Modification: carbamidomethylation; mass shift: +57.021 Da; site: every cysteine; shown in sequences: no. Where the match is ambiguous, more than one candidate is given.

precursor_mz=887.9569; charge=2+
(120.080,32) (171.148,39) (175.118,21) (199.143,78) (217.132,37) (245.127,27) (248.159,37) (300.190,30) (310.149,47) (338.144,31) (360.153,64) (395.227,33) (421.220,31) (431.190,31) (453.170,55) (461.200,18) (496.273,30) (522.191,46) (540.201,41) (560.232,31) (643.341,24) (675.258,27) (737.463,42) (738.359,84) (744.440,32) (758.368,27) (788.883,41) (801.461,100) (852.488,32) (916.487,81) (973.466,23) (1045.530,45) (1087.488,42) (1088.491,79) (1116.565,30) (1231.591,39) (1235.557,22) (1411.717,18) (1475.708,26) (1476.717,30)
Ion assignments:
175.118  y1
421.220  y3
744.440  y6
801.461  y7
916.487  y8
1045.530  y9
1116.565  y10
1231.591  y11
1475.708  y13
738.359  y13++
788.883  y14++
199.143  b2
300.190  b3
737.463  y7-CH4SO
852.488  y8-CH4SO
1411.717  y13-CH4SO
171.148  a2
217.132  internal PF-CO
245.127  internal PF
360.153  internal PFD
431.190  internal PFDA
461.200  internal TPFD
560.232  internal PFDAE
675.258  internal PFDAEN[Deamidated]
120.080  Imm-F
1476.717  y13 13C
Peptide: VVTPFDAEN[Deamidated]GPLIM[Oxidation]VR
How sure: confident
Alternatives: nothing close
Modified residues: deamidation on N9 and oxidation on M14; Molecular formula: C79H127N19O25S; Theoretical neutral mass: 1773.8971 Da; Error: +1.2 ppm; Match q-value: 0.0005; Source protein: C3/C5 convertase (C3, A0A2B4SDG2); Position in protein: 1320-1335; Taxon: Stylophora pistillata

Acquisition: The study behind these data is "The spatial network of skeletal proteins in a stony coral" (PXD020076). Biological source: Stylophora pistillata. The digesting enzyme was trypsin. The data come from Q Exactive HF.